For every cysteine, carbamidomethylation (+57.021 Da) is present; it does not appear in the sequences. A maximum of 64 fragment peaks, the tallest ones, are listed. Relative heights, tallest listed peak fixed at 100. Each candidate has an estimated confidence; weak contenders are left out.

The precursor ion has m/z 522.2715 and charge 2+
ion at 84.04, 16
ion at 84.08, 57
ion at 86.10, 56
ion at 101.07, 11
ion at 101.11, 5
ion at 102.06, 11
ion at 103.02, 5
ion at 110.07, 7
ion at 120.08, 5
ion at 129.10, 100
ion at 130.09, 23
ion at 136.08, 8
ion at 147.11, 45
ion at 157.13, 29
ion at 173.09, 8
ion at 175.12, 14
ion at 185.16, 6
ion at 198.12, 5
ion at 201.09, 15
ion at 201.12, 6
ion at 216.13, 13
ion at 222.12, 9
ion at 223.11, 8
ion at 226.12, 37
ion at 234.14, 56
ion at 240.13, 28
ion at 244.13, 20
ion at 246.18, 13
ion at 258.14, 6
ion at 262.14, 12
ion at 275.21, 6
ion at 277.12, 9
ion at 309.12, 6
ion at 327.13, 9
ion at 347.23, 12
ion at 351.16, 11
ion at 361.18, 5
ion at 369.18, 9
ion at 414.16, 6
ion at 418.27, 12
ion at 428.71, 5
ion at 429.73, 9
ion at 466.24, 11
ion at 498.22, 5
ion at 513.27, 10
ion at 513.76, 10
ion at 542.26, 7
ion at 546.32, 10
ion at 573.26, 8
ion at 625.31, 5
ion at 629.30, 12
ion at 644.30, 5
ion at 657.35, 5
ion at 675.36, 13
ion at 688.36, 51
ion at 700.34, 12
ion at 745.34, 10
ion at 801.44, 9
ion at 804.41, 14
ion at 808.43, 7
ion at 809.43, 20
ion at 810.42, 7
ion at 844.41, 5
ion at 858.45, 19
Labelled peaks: y1 147.11, y2 234.14, y3 347.23, y4 418.27, y5 546.32, y6 675.36, y7 804.41, b2 240.13, b3 369.18, b4 498.22, y1-H2O 129.10, y1-NH3 130.09, y2-H2O 216.13, y4-NH3++ 201.12, y6-H2O 657.35, b2-H2O 222.12, b2-NH3 223.11, b3-H2O 351.16, a1 84.04, prec-H2O++ 513.27, Imm-K-NH3 84.08, Imm-L/I 86.10, Imm-Q 101.07, Imm-K 101.11, Imm-E 102.06
Best candidate: [Gln->pyro-Glu]-QKEEQALSK
Probability: 99%
Could also be: none in contention
Mods: cyclisation to pyroglutamate on the N-terminus; Chemical formula: C44H74N12O17; Share of listed intensity explained: 55%; Observed mass: 1042.528 Da

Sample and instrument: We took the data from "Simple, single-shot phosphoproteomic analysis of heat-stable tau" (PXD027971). Organisms in this study: Macaca mulatta and Rattus norvegicus. The sample: material: dorsolateral prefrontal cortex; time: 28.6 years of age; age group: aged; extract: heat-stable fraction, total lysate (unenriched). enzyme=trypsin. Instrument used: Q Exactive.